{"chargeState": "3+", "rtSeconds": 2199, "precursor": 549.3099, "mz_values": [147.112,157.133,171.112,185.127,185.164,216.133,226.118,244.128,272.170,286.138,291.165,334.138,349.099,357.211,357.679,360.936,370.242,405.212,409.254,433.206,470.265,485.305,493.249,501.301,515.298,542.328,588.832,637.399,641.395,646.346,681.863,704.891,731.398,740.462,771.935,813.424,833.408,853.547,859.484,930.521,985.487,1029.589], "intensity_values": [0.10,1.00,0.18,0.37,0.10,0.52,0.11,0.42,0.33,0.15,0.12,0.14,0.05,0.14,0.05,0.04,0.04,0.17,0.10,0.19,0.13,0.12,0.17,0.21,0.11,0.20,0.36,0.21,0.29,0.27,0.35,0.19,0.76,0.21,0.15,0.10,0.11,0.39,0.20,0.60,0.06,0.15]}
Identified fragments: 147.112 y1 +K | 291.165 y3 +GS | 501.301 y5 +PI | 859.484 y8 +TKE | 930.521 y9 +A | 1029.589 y10 +V | 515.298 y10²⁺ | 588.832 y11²⁺ +F | 646.346 y12²⁺ +D | 681.863 y13²⁺ +A | 731.398 y14²⁺ +V | 185.127 b2 +AI | 216.133 y2-H2O | 157.133 a2 | 171.112 int(VA) | 286.138 int(VAD) | 334.138 int(ADF) | 433.206 int(VADF)
Proposed peptide: AIVADFVATKEPIGSK, confident, 99%
Theoretical neutral mass: 1644.9087 Da
Share of listed intensity explained: 60%
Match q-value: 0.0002
Protein: Heat-inducible transcription repressor HrcA (hrcA, A0R0T9)
Location: 14-29
Organism: Mycolicibacterium smegmatis

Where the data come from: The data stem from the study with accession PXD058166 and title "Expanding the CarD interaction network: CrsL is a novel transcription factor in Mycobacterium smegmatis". The sample was sourced from Mycolicibacterium smegmatis. Sample conditions: material: cells; genotype: CarD-FLAG; treatment: anhydrotetracycline induction; dose: 1 ng/mL anhydrotetracycline; time: stationary phase (24 h); medium: Middlebrook 7H9 with 0.2% glycerol and 0.05% Tween 80; extract: anti-FLAG immunoprecipitation eluate. Proteins were digested with trypsin. Fragment spectra were generated by HCD and measured on Orbitrap Fusion Lumos.